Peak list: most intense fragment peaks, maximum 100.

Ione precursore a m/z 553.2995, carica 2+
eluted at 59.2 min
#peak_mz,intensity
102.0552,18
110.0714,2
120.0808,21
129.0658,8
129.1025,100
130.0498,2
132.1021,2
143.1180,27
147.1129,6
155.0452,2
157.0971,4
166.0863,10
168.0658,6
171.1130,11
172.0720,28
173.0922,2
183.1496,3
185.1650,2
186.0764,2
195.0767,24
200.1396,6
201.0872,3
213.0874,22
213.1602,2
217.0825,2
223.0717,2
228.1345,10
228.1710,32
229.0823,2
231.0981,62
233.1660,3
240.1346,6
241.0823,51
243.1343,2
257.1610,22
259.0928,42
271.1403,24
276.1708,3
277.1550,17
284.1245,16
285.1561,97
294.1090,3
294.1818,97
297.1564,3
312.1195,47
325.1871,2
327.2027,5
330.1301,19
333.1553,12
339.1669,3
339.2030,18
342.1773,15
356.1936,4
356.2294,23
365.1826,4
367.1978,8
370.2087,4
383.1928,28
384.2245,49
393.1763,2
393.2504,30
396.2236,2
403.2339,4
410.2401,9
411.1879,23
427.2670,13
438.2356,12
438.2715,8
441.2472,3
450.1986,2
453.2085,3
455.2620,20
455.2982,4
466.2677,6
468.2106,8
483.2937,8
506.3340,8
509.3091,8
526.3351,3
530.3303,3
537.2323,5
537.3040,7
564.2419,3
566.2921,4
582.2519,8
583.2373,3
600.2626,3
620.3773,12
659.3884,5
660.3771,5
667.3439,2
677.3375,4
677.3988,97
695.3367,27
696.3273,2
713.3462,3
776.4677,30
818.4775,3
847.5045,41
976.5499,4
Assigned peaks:
166.0863 y1+ +F
294.1818 y2+ +K
393.2504 y3+ +V
506.3340 y4+ +I
620.3773 y5+ +N
677.3988 y6+ +G
339.2030 y6++
776.4677 y7+ +V
847.5045 y8+ +A
976.5499 y9+ +E
259.0928 b2+ +EE
330.1301 b3+ +A
600.2626 b6+ +VGN
713.3462 b7+ +I
276.1708 y2-H2O+
277.1550 y2-NH3+
660.3771 y6-NH3+
241.0823 b2-H2O+
312.1195 b3-H2O+
411.1879 b4-H2O+
468.2106 b5-H2O+
582.2519 b6-H2O+
583.2373 b6-NH3+
695.3367 b7-H2O+
696.3273 b7-NH3+
102.0552 a1+
231.0981 a2+
129.1025 int(VG-CO)
143.1180 int(AV-CO)
157.0971 int(VG)
171.1130 int(AV)
172.0720 int(GN)
173.0922 int(EA-CO)
185.1650 int(IV-CO)
200.1396 int(NI-CO)
201.0872 int(EA)
213.1602 int(IV)
228.1345 int(NI)
228.1710 int(VK)
271.1403 int(VGN)
285.1561 int(GNI)
327.2027 int(NIV)
342.1773 int(AVGN)
384.2245 int(VGNI)
455.2982 int(NIVK)
120.0808 Imm-F
Top candidate: EEAVGNIVKF, 99%
Mods: none
Elemental formula: C50H80N12O16
Monoisotopic mass: 1104.5815 Da
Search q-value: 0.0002
Source protein: Coatomer subunit gamma-1 (COPG1, Q9Y678)
Protein positions: 798-807
Species: Homo sapiens
Neutral mass: 1104.584 Da

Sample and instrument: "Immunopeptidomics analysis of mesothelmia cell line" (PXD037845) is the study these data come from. Organism: Homo sapiens. Which protease was used? None; the peptides were measured undigested. MS instrument: Orbitrap Fusion.